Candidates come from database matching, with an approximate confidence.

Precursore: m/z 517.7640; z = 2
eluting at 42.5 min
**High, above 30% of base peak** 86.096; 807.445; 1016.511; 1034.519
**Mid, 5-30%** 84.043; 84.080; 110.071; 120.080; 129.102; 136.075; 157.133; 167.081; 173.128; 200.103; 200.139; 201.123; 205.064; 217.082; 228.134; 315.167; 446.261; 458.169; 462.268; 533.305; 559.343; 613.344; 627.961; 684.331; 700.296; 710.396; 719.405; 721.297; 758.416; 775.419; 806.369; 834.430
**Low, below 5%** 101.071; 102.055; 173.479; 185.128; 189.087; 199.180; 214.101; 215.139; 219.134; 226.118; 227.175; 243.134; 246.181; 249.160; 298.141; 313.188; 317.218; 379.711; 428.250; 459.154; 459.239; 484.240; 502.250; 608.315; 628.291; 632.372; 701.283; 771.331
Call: QMSEIEAKV
Conf.: good
Formula: C43H75N11O16S
Cleavages seen: 5 of 8
Protein match: Talin-1 (TLN1, Q9Y490)
Residues: 288-296
Organism: Homo sapiens
Fragment assignments: 84.043 -> imm. E-H2O, 84.080 -> imm. K-NH3, 86.096 -> imm. L/I, 101.071 -> a1, 102.055 -> imm. E, 246.181 -> y2, 317.218 -> y3, 428.250 -> y4-H2O, 446.261 -> y4, 458.169 -> b4-H2O, 459.154 -> b4-NH3, 559.343 -> y5, 700.296 -> b6-H2O, 701.283 -> b6-NH3, 771.331 -> b7-H2O, 775.419 -> y7, 1034.519 -> parent
Probable co-eluting peptide: SLDSVATSRV (2+), giving 201.123 -> b2, 462.268 -> y4, 502.250 -> b5, 533.305 -> y5, 632.372 -> y6, 719.405 -> y7, 834.430 -> y8

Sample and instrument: The specimen is from Homo sapiens. Recorded for this sample: run type: fraction series; strain: SK-N-MC expressing HLA-A*02:01; material: cells; health: Ewing sarcoma; treatment: untreated; extract: HLA class I peptides (bb7.2 immunoprecipitation); fraction: 5. The peptides went into the measurement without being digested by a protease. Instrument | Orbitrap Fusion.